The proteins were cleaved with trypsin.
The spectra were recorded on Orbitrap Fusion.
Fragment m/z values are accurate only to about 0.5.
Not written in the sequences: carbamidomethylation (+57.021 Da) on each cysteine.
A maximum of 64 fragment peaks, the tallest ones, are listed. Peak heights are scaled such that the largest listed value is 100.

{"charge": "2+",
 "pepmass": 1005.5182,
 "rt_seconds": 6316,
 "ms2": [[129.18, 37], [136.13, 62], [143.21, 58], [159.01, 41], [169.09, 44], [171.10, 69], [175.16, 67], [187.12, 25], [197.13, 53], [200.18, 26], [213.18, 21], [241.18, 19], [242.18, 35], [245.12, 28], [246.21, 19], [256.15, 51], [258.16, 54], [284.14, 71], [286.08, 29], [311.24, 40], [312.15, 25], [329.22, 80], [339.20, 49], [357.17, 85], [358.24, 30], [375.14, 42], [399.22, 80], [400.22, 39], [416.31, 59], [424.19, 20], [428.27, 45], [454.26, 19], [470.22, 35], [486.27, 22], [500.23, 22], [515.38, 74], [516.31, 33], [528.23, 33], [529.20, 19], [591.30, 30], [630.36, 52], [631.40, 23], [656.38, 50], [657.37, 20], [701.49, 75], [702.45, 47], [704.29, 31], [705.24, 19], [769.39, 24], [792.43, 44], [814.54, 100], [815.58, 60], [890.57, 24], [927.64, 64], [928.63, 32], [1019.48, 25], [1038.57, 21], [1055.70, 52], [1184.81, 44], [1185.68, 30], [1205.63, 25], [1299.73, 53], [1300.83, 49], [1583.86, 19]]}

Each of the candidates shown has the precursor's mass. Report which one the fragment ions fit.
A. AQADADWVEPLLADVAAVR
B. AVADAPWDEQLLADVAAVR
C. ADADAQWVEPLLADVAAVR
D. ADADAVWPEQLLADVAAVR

B - AVADAPWDEQLLADVAAVR. The b and y ions that match come to 8 for A, 15 for B, 9 for C and 12 for D.

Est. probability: 99%
Explained peaks:
m/z 175.16: y_1 +R
m/z 416.31: y_4 +AAV
m/z 515.38: y_5 +V
m/z 630.36: y_6 +D
m/z 701.49: y_7 +A
m/z 814.54: y_8 +L
m/z 927.64: y_9 +L
m/z 1055.70: y_10 +Q
m/z 1184.81: y_11 +E
m/z 1299.73: y_12 +D
m/z 171.10: b_2 +AV
m/z 242.18: b_3 +A
m/z 357.17: b_4 +D
m/z 428.27: b_5 +A
m/z 256.15: y_2-H2O
m/z 1038.57: y_10-NH3
m/z 339.20: b_4-H2O
m/z 143.21: a_2
m/z 329.22: a_4
m/z 159.01: imm(W)
m/z 358.24: b_4 isotope
m/z 516.31: y_5 isotope
m/z 631.40: y_6 isotope
m/z 815.58: y_8 isotope
m/z 928.63: y_9 isotope
m/z 1185.68: y_11 isotope
m/z 1300.83: y_12 isotope